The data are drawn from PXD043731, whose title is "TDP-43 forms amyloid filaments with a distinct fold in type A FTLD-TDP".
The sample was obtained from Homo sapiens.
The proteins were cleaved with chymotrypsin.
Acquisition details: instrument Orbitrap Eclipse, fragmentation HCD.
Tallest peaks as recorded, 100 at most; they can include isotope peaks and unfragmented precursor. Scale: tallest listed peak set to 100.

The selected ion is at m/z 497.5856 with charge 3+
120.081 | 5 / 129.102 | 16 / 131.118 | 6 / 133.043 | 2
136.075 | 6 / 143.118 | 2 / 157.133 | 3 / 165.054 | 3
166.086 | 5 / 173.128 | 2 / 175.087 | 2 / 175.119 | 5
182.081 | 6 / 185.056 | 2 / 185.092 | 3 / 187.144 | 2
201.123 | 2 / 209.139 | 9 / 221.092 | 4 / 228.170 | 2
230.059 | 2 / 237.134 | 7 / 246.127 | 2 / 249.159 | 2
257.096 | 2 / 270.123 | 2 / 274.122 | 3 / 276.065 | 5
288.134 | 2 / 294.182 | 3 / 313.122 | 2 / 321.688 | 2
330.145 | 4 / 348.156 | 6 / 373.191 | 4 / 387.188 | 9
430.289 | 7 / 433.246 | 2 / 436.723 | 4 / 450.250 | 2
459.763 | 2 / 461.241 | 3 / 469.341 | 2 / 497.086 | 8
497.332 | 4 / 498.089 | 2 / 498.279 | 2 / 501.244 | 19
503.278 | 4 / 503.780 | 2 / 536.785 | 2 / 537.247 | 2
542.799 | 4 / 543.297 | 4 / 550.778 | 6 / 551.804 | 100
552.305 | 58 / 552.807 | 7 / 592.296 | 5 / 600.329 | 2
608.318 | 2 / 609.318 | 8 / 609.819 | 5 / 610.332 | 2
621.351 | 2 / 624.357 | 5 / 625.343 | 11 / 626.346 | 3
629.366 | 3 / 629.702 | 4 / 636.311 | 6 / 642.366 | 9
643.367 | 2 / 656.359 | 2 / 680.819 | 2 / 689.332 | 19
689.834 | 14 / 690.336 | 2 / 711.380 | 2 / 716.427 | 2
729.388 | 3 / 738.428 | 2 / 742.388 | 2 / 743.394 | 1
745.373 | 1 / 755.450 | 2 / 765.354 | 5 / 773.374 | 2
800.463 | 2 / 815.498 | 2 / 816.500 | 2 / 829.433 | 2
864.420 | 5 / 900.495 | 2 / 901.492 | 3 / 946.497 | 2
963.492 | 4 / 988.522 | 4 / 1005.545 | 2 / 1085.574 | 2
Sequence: IC[Carbamidomethyl]DPSYIPDRVR [0.99]
Modifications: carbamidomethylation on C2; Theoretical neutral mass: 1489.7347 Da; Explained intensity: 59%; Backbone bonds with an ion: 9 of 11; Protein's organism: Homo sapiens; Residues the ladder does not order: P8-D9, R10-V11
Annotated peaks:
| m/z | ion |
|---|---|
| 133.043 | C(cam) immonium |
| 136.075 | Y immonium |
| 175.119 | y1 |
| 185.092 | PS internal |
| 246.127 | a2 |
| 274.122 | b2 |
| 276.065 | C[Carbamidomethyl]D internal |
| 321.688 | y5(2+) |
| 330.145 | PSY-18 internal |
| 348.156 | PSY internal |
| 430.289 | y3 |
| 459.763 | y7(2+) |
| 461.241 | PSYI internal |
| 503.278 | y8(2+) |
| 503.780 | y8(2+) 13C |
| 542.799 | y9-18(2+) |
| 543.297 | y9-18(2+) 13C |
| 551.804 | y9(2+) |
| 552.305 | y9(2+) 13C |
| 552.807 | y9(2+) 13C2 |
| 609.318 | y10(2+) |
| 609.819 | y10(2+) 13C |
| 624.357 | y5-18 |
| 625.343 | y5-17 |
| 626.346 | y5-17 13C |
| 642.366 | y5 |
| 643.367 | y5 13C |
| 680.819 | y11-17(2+) |
| 689.332 | y11(2+) |
| 689.834 | y11(2+) 13C |
| 690.336 | y11(2+) 13C2 |
| 738.428 | y6-17 |
| 755.450 | y6 |
| 901.492 | y7-17 |
| 988.522 | y8-17 |
| 1005.545 | y8 |
| 1085.574 | y9-17 |